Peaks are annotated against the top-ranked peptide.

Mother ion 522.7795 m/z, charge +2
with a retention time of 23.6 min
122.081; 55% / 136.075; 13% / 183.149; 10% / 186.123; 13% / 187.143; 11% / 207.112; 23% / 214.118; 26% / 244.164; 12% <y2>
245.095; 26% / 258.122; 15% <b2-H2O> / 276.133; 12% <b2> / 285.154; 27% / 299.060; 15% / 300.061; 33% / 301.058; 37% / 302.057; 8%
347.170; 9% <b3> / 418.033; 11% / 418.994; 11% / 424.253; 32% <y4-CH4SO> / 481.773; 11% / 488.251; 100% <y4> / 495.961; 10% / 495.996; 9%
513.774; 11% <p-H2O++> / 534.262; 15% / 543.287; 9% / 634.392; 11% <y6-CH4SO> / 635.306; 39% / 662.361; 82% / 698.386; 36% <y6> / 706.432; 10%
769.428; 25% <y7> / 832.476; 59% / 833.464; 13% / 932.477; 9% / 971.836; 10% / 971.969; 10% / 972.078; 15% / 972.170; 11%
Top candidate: QFAPIPM[+15.9949]PK, confident
Mass error: -2.8 ppm
Explained intensity: 29%
Cleavages seen: 4 of 8
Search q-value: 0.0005
Source protein: Kelch repeat-containing protein (SS50377_14569, V6LLP4)
Protein positions: 257-265
Protein's organism: Spironucleus salmonicida
Observed mass: 1043.544 Da

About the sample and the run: In terms of species, the sample is from Spironucleus salmonicida. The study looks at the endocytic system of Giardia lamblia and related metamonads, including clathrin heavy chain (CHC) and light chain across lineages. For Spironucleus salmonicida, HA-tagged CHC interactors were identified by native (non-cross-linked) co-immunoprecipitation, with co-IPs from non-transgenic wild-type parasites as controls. Experimental condition: extract: native anti-HA co-immunoprecipitation eluate. enzyme=trypsin. The mass spectrometer used for acquisition was Orbitrap Fusion Lumos.